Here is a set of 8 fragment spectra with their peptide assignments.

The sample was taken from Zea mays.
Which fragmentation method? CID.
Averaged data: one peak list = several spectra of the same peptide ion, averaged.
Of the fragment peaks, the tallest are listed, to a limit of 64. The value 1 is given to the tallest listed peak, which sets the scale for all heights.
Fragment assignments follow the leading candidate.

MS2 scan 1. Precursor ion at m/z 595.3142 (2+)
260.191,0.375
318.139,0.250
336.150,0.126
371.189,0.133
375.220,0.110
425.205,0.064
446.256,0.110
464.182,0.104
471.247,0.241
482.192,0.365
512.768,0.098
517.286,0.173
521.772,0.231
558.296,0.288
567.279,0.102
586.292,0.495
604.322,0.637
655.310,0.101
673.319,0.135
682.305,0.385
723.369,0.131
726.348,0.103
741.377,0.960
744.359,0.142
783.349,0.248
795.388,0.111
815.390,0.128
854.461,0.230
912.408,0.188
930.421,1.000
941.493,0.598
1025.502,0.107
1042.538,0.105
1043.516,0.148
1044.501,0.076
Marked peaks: y2 = 260.191; b3-H2O = 318.139; b3 = 336.150; y7^2 = 371.189; y3 = 375.220; internal SLHS = 425.205; y4 = 446.256; y9^2 = 471.247; y10-H2O^2 = 512.768; y5 = 517.286; y10^2 = 521.772; a5 = 558.296; b5 = 586.292; y6 = 604.322; b6-H2O = 655.310; b6 = 673.319; y7-H2O = 723.369; b7-H2O = 726.348; y7 = 741.377; b7 = 744.359; b8 = 815.390; y8 = 854.461; b9-H2O = 912.408; b9 = 930.421; y9 = 941.493; b10-H2O = 1025.502; y10 = 1042.538; b10 = 1043.516
Candidate sequences:
- FTSLHSAADIK (secure)
Elemental formula: C53H84N14O17 | Order not fixed by the main ion series: none

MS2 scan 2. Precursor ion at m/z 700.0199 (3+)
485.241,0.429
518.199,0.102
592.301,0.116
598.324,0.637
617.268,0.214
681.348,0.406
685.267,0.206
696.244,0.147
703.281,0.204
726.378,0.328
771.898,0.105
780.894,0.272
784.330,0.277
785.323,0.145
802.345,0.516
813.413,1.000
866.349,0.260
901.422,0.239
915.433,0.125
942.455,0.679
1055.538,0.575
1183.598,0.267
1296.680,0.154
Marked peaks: y3 = 485.241; y9^2 = 592.301; y4 = 598.324; b7-H2O = 685.267; b7 = 703.281; y5 = 726.378; b8-H2O = 784.330; b8-NH3 = 785.323; b8 = 802.345; y6 = 813.413; b9 = 915.433; y7 = 942.455; y8 = 1055.538; y9 = 1183.598; y10 = 1296.680
Candidate sequences:
- GQEETSAVLQLESQIFYR (secure)
Elemental formula: C92H144N24O32 | Order not fixed by the main ion series: G1-A7, F16-R18

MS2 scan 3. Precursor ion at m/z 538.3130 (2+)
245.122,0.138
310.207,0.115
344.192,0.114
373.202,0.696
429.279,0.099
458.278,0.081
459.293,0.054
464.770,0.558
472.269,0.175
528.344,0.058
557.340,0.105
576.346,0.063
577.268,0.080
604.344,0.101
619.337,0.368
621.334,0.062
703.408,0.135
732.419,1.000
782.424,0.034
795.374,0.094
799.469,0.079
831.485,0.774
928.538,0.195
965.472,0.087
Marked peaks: b2 = 245.122; internal PVL = 310.207; b3 = 344.192; y3 = 373.202; internal VLFV = 459.293; y8^2 = 464.770; y4 = 472.269; a5 = 576.346; b5 = 604.344; y5 = 619.337; b6 = 703.408; y6 = 732.419; y7 = 831.485; y8 = 928.538
Candidate sequences:
- FPVLFVPEK (secure)
Elemental formula: C55H82N10O12 | Order not fixed by the main ion series: P7-K9

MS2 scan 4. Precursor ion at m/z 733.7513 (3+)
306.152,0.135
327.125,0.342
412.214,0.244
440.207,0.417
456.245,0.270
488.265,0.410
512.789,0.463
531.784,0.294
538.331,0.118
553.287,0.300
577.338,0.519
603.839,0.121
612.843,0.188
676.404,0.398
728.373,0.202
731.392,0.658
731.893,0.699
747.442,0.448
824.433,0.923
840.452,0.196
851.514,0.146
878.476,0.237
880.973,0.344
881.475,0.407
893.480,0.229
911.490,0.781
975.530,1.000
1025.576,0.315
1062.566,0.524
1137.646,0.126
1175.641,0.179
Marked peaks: b8-NH3^2 = 412.214; b9^2 = 456.245; y9^2 = 488.265; b10^2 = 512.789; y10^2 = 531.784; y5 = 577.338; b12-H2O^2 = 603.839; b12^2 = 612.843; y6 = 676.404; y7 = 747.442; b8 = 840.452; y8 = 878.476; b18-H2O^2 = 880.973; b18-NH3^2 = 881.475; b9-H2O = 893.480; b9 = 911.490; y9 = 975.530; y10 = 1062.566; b11 = 1137.646; y11 = 1175.641
Candidate sequences:
- EMIKPGALAIISPMAVGVVFR (probable)
Elemental formula: C101H171N25O25S2 | Order not fixed by the main ion series: E1-L8, G17-R21

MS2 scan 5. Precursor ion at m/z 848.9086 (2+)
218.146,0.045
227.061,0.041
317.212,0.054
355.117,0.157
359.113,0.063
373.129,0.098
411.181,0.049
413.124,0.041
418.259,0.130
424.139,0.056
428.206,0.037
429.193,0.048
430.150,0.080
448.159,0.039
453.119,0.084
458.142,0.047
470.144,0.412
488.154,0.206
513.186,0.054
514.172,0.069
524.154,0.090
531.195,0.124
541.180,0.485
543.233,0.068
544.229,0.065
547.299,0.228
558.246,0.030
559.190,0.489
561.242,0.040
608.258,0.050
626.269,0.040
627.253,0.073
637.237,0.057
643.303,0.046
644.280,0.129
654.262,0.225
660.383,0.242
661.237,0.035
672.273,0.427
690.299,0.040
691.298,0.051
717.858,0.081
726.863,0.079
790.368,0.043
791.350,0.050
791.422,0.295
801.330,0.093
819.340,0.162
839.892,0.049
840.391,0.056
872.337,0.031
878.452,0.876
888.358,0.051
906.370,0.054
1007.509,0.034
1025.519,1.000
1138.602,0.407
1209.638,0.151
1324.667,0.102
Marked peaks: y2 = 218.146; b2-H2O = 227.061; y3 = 317.212; b3-H2O = 355.117; internal DQD = 359.113; b3 = 373.129; y4 = 418.259; internal QDAL = 428.206; internal DQDA = 430.150; b4-H2O = 470.144; b4 = 488.154; a5 = 531.195; b5-H2O = 541.180; y5 = 547.299; b5 = 559.190; a6 = 644.280; b6-H2O = 654.262; y6 = 660.383; b6 = 672.273; y13-H2O^2 = 717.858; y13^2 = 726.863; a7 = 791.350; y7 = 791.422; b7-H2O = 801.330; b7 = 819.340; parent-H2O^2 = 839.892; parent-H2O^2+i = 840.391; y8 = 878.452; b8-H2O = 888.358; b8 = 906.370; y9-H2O = 1007.509; y9 = 1025.519; y10 = 1138.602; y11 = 1209.638; y12 = 1324.667
Candidate sequences:
- EDQDALFSMIETVAK (secure)
Elemental formula: C73H117N17O27S | Order not fixed by the main ion series: E1-D2, A14-K15

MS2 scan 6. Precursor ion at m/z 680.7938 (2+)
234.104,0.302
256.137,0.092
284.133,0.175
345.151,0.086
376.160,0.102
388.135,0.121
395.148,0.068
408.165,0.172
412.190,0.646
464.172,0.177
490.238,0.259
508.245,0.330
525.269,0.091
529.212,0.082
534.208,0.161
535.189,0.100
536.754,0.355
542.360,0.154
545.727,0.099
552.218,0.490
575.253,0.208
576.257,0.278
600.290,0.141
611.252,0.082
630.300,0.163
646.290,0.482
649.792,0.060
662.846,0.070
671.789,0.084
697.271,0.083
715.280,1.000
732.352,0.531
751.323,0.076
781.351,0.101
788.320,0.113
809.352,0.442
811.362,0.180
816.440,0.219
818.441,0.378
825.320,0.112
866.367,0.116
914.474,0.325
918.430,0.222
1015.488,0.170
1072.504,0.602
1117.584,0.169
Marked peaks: y2 = 234.104; internal YGSS = 395.148; y4 = 408.165; internal PWQ = 412.190; y6-H2O = 534.208; y6-NH3 = 535.189; y6 = 552.218; internal PWQY = 575.253; b5 = 646.290; parent-H2O^2 = 671.789; y7-H2O = 697.271; y7 = 715.280; a6 = 781.351; b6 = 809.352; y8-H2O = 825.320; b7 = 866.367
Candidate sequences:
- FSPWQYGSSSSQ (probable)
Elemental formula: C61H81N15O21 | Order not fixed by the main ion series: F1-Q5, S11-Q12

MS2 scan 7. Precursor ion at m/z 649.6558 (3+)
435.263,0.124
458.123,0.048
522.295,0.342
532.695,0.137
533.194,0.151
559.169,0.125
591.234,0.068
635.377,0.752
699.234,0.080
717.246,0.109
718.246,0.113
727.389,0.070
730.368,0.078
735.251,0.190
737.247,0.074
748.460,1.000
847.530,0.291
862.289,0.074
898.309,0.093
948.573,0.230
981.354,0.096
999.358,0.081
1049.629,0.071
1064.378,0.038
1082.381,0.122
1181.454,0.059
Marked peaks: y3 = 435.263; b4-H2O = 458.123; y4 = 522.295; b5-H2O = 559.169; y5 = 635.377; b7-H2O = 717.246; y13-H2O^2 = 727.389; b7 = 735.251; y6 = 748.460; y7 = 847.530; b8 = 898.309; y8 = 948.573; b9-H2O = 981.354; b9 = 999.358; y9 = 1049.629; b11-H2O = 1181.454
Candidate sequences:
- EAC[+57.0215]DTGTYTTVIISFLR (secure)
Elemental formula: C85H135N21O29S | Order not fixed by the main ion series: E1-T7, F15-R17

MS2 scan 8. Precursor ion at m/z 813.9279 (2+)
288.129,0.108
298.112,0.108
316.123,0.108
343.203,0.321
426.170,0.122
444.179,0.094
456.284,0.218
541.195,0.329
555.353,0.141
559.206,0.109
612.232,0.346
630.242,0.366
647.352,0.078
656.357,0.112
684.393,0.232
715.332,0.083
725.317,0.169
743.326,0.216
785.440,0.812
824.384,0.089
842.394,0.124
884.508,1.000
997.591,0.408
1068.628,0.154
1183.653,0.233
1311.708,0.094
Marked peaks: a2 = 288.129; b2-H2O = 298.112; b2 = 316.123; y3 = 343.203; b3-H2O = 426.170; b3 = 444.179; y4 = 456.284; b4-H2O = 541.195; y5 = 555.353; b4 = 559.206; b5-H2O = 612.232; b5 = 630.242; y12-H2O^2 = 647.352; y12^2 = 656.357; y6 = 684.393; a6 = 715.332; b6-H2O = 725.317; b6 = 743.326; y7 = 785.440; b7-H2O = 824.384; b7 = 842.394; y8 = 884.508; y9 = 997.591; y10 = 1068.628; y11 = 1183.653; y12 = 1311.708
Candidate sequences:
- EWQDAIVTEVLPAR (secure)
Elemental formula: C73H115N19O23 | Order not fixed by the main ion series: E1-W2, P12-R14